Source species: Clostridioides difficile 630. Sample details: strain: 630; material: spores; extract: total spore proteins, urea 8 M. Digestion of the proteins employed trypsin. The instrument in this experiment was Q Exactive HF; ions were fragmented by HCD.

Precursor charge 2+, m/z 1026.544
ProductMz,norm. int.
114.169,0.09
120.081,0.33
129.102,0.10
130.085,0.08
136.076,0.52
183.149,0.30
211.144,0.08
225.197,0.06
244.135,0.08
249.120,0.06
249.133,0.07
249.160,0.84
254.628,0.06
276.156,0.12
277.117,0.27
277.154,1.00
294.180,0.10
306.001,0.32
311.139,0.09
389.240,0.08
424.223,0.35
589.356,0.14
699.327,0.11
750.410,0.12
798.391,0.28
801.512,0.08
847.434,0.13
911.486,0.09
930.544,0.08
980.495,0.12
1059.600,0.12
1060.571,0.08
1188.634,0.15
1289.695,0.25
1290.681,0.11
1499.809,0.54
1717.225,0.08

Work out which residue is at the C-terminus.
Lysine, written K.

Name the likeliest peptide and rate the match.
LYFEPLTEEEVLSIIEK
Chance of being right: 0.99

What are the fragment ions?
imm F at 120.081, y1-H2O at 129.102, y1-NH3 at 130.085, imm Y at 136.076, int PL-CO at 183.149, int PL at 211.144, a2 at 249.160, y2 at 276.156, int FE at 277.117, b2 at 277.154, int YF at 311.139, y3 at 389.240, b3 at 424.223, y5 at 589.356, y13²⁺ at 750.410, y7 at 801.512, y8 at 930.544, y9 at 1059.600, y10 at 1188.634, y11 at 1289.695, y13 at 1499.809

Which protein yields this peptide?
Carbamoyl phosphate synthase large chain (carB2, Q181J2), residues 611 to 627.

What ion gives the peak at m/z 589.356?
That's y5 at m/z 589.356, in other words the last 5 residues (SIIEK), charge 1+.

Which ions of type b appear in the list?
b2 and b3.